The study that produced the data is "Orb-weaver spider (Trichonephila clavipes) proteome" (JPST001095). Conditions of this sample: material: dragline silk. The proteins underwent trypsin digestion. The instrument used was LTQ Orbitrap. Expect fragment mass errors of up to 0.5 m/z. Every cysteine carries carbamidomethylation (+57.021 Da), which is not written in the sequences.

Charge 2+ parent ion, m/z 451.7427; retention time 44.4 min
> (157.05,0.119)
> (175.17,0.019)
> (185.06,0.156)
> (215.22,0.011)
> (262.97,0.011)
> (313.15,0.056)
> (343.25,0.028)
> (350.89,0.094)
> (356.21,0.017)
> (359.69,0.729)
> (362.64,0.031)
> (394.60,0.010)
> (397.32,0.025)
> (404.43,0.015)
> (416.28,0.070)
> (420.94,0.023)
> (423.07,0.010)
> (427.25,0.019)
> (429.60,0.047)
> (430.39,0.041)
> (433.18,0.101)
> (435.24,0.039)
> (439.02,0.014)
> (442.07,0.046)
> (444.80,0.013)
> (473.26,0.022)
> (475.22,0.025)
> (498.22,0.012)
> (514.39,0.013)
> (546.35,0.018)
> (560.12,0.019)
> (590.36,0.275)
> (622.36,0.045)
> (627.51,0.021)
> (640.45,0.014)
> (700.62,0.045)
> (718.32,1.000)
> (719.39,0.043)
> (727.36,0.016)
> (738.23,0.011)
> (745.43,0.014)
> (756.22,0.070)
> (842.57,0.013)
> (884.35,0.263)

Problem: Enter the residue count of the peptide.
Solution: The peptide has 8 residues.

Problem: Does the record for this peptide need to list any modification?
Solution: Modifications to report: none.

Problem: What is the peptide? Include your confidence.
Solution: AIQCSPVK
Reliability: very strong

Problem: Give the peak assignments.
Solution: 343.25 is y3+ +PVK | 590.36 is y5+ +CS | 718.32 is y6+ +Q | 359.69 is y6++ | 416.28 is y7++ +I | 185.06 is b2+ +AI | 313.15 is b3+ +Q | 473.26 is b4+ +C | 756.22 is b7+ +SPV | 350.89 is y6-H2O++ | 157.05 is a2+ | 719.39 is y6+ isotope

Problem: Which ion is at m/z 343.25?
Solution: m/z 343.25: y3+, the last 3 residues (PVK), charge 1+.

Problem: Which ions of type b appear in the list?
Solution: b2, b3, b4 and b7.